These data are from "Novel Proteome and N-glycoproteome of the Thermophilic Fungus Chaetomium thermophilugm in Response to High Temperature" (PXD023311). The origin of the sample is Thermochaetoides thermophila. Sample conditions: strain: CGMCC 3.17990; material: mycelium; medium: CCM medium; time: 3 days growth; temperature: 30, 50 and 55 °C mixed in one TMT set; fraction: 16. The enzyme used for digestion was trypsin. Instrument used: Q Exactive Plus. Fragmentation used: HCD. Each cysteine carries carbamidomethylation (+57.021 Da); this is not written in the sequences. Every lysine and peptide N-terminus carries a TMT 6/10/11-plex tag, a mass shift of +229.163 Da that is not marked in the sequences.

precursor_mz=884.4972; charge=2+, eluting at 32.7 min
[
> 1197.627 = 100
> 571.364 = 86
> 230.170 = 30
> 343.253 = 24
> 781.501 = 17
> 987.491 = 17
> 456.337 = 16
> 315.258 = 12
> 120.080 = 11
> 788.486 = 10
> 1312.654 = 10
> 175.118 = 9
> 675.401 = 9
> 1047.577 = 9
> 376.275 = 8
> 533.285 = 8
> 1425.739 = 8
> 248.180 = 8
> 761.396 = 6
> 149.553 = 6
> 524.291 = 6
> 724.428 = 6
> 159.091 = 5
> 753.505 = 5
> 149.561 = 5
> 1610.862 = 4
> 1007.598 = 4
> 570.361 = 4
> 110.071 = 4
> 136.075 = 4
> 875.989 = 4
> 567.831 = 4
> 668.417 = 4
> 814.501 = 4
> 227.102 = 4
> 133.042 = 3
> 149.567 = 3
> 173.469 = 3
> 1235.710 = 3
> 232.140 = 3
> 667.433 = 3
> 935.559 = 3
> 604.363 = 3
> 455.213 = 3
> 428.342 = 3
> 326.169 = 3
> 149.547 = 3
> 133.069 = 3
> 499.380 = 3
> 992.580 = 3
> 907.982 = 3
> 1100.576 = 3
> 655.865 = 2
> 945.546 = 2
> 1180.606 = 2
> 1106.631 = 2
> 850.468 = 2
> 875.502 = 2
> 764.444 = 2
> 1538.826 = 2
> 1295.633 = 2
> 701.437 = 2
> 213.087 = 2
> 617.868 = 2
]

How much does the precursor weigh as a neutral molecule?
The expression (m/z − 1.00728) × 2 evaluates to 1766.980 Da.

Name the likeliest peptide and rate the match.
LLDPLPEVECVVR 99%

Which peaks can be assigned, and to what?
ion	m/z
imm. C(cam)	133.042
y1	175.118
int(DP)	213.087
int(PE)	227.102
whole tag	230.170
a1	315.258
int(LDP)	326.169
b1	343.253
a2	428.342
int(PEVE)	455.213
b2	456.337
y4	533.285
b3	571.364
b4	668.417
a5	753.505
y6	761.396
b5	781.501
parent-NH3^2	875.989
y8	987.491
b7	1007.598
y9	1100.576
y10-NH3	1180.606
y10	1197.627
b9	1235.710
y11-NH3	1295.633
y11	1312.654
y12	1425.739